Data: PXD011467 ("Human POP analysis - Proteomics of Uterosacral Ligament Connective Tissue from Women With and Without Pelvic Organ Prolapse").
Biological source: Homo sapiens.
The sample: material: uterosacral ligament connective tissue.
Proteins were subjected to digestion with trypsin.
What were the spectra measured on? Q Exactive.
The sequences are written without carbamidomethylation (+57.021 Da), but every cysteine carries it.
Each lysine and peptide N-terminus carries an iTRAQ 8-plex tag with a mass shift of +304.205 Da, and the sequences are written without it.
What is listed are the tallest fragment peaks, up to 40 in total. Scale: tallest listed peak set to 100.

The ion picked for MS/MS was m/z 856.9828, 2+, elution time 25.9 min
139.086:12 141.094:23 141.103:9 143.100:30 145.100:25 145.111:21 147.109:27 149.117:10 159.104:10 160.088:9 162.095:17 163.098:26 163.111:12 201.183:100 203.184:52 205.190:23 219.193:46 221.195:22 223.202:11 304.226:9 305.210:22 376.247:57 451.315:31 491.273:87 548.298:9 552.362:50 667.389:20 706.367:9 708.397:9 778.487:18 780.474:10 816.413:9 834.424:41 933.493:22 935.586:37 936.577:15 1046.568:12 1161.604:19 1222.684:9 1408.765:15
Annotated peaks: 451.315 y(1); 552.362 y(2); 667.389 y(3); 780.474 y(4); 1222.684 y(9); 376.247 b(1); 491.273 b(2); 548.298 b(3); 706.367 b(5); 834.424 b(6); 933.493 b(7); 1046.568 b(8); 1161.604 b(9); 816.413 b(6)-18; 305.210 intact tag
Best match: ADGGTQVIDTK - 99%
Calculated monoisotopic mass: 1711.9566 Da | Error: -3.2 ppm | Intensity explained: 41% | Cleavages seen: 9 of 10 | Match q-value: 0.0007 | Source protein: Dihydrolipoyl dehydrogenase, mitochondrial (DLD, P09622) | Measured neutral mass: 1711.951 Da